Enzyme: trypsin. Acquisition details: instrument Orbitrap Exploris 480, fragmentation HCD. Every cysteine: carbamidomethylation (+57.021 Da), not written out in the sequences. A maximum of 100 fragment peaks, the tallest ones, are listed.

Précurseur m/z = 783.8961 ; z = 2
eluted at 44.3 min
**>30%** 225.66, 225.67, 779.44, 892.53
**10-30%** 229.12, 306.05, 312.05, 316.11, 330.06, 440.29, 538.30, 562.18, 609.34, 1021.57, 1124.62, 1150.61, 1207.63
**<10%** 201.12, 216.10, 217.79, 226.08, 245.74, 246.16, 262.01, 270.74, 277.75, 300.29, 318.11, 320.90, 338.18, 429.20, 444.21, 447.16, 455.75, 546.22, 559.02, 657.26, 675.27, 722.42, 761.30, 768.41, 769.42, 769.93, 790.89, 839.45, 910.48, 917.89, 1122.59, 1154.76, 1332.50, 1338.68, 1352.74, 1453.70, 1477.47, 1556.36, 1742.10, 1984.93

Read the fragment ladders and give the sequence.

A neutral mass of 1565.778 Da follows from the precursor at m/z 783.8961 with charge 2+.

The y ladder begins at 19.018 (water plus a proton) and is read from the C-terminus:
y2 338.18: +319.16 = a gap consistent with R + Y
y4 538.30: +200.12 = a gap consistent with L/I + S, or T + V
y5 609.34: +71.04 = A
y6 722.42: +113.08 = L/I
y7 779.44: +57.02 = G
y8 892.53: +113.09 = L/I
y9 1021.57: +129.04 = E
y10 1150.61: +129.04 = E
y11 1207.63: +57.02 = G
y12 1338.68: +131.05 = M
y13 1453.70: +115.02 = D
Remaining mass between the last y ion and MH+: 113.08 = L/I

b ions: N-terminus first, starting mass one proton (1.007):
b2 229.12: +228.11 = a gap consistent with D + L/I, or E + V, or M + P
b(n) 546.22: +317.10 = a gap consistent with M + W
b(n) 675.27: +129.05 = E

From these steps alone: LDMGEELGLA<gap 200.12><gap 319.16>. L = Leu or Ile.

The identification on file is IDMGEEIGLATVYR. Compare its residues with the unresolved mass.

TV accounts for the 200.12 gap (calc. 200.116).
YR accounts for the 319.16 gap (calc. 319.164).
Calculated mass 1565.776 Da; observed 1565.778 Da.

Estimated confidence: 99%
Peak annotations: 338.18: y2; 538.30: y4; 609.34: y5; 722.42: y6; 779.44: y7; 892.53: y8; 1021.57: y9; 1150.61: y10; 1207.63: y11; 1338.68: y12; 1453.70: y13; 229.12: b2; 546.22: b5; 675.27: b6; 657.26: b6-H2O; 201.12: a2; 316.11: internal-GEE; 318.11: internal-MGE; 429.20: internal-GEEI; 447.16: internal-MGEE